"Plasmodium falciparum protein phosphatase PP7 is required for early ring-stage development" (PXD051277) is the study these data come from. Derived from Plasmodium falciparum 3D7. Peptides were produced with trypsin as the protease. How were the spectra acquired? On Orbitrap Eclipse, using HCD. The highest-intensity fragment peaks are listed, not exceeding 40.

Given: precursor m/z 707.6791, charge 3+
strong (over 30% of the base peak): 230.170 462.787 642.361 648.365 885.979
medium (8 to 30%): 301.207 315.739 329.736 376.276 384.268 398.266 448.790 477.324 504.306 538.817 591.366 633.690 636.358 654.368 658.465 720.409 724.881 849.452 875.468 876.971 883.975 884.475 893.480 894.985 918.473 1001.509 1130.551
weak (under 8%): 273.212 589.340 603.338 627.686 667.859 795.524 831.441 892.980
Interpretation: (tmt)-AK(tmt)HET(ph)S(ph)EENTK(tmt) [firm, 99%]
Formula: C75[13C]12H146N19[15N]3O34P2
Calculated mass: 2120.0161 Da
Error: -0.3 ppm
Cleavages seen: 9 of 10
Species: Plasmodium falciparum
Residues the ladder does not order: T5-S6
Peak annotations:
mz,ion
376.276,y1 +K(tmt)
477.324,y2 +T
591.366,y3 +N
720.409,y4 +E
849.452,y5 +E
301.207,b1 +(tmt)-A
658.465,b2 +K(tmt)
329.736,b2²⁺
795.524,b3 +H
398.266,b3²⁺
462.787,b4²⁺ +E
831.441,y5-H2O
918.473,y6-H3PO4
504.306,b5-H3PO4²⁺
273.212,a1
230.170,whole tag